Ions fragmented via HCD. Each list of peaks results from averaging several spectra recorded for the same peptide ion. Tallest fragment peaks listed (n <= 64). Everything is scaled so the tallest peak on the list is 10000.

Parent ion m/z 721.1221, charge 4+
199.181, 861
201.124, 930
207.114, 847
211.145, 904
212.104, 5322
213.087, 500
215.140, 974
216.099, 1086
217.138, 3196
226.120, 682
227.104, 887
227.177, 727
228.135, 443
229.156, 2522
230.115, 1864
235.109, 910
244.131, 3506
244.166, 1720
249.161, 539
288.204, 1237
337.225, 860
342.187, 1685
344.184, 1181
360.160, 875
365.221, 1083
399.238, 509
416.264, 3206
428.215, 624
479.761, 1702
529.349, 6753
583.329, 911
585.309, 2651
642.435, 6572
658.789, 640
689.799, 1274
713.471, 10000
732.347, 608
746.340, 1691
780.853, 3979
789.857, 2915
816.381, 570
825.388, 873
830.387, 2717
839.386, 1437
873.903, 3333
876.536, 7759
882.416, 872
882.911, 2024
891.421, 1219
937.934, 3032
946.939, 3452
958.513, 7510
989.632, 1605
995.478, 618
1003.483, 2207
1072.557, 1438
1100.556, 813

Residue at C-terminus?
R, that is, arginine.

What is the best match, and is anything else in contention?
{"MIDWQDLHHSDLSVSQLYALLQLR": 0.99}

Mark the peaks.
int. LL-CO 199.18, int. LS 201.12, int. YA-CO 207.11, int. SQ 216.10, a2 217.14, int. LL 227.18, int. YA 235.11, y2 288.20, b3 360.16, y3-NH3 399.24, y3 416.26, y4 529.35, y5 642.44, b11 2+ 689.80, y6 713.47, b12 2+ 746.34, b13-H2O 2+ 780.85, b13 2+ 789.86, b14-H2O 2+ 830.39, b14 2+ 839.39, b15-H2O 2+ 873.90, y7 876.54, b15 2+ 882.91, b16-H2O 2+ 937.93, b16 2+ 946.94, b17 2+ 1003.48